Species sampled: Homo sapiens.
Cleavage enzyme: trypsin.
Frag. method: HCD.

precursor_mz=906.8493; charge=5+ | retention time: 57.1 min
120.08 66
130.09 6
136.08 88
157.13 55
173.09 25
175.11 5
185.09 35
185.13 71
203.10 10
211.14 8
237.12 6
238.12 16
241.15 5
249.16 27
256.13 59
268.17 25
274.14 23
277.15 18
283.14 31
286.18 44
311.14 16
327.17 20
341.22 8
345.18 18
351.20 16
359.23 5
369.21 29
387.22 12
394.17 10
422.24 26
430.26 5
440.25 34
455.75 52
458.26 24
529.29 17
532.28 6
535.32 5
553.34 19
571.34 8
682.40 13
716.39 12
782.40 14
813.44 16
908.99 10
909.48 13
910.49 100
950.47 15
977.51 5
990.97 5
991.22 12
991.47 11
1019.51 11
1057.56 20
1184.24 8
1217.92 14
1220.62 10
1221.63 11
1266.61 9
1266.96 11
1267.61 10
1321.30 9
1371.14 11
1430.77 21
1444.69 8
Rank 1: LATTALYFTYSALEEEMERNKDHPAFAPLYFPMELHRK
Confidence in the match: 0.90
Alternatives: n/a
Modifications: none
Elemental formula: C208H309N51O59S2
Monoisotopic mass: 4529.2188 Da
Mass error: -1.9 ppm
Matched intensity: 79%
From protein: Heme oxygenase 2 (HMOX2, P30519)
Protein positions: 69-106
Organism: Homo sapiens
Neutral mass: 4529.210 Da
Residues the ladder does not order: L1-A2, Y7-D22, P24-A27, P28-L29, E34-K38
Peak annotations: y5 (682.40) | y6 +M (813.44) | y7 +P (910.49) | y7^2 (455.75) | y8 +F (1057.56) | y8^2 (529.29) | y9 +Y (1220.62) | y11 +PL (1430.77) | y15^2 (908.99) | y16^2 +H (977.51) | b2 +LA (185.13) | b3 +T (286.18) | b4 +T (387.22) | b5 +A (458.26) | b6 +L (571.34) | y1-NH3 (130.09) | b3-H2O (268.17) | b4-H2O (369.21) | b5-H2O (440.25) | b6-H2O (553.34) | b7-H2O (716.39) | a2 (157.13) | a4 (359.23) | a5 (430.26) | internal AT (173.09) | internal TT-CO (175.11) | internal TT-H2O (185.09) | internal TT (203.10) | internal PL (211.14) | internal LY-CO (249.16) | internal ATT-H2O (256.13) | internal ATT (274.14) | internal LY (277.15) | internal YF-CO (283.14) | internal YF (311.14) | internal ATTA (345.18) | imm F (120.08) | imm Y (136.08) | y9 isotope (1221.63)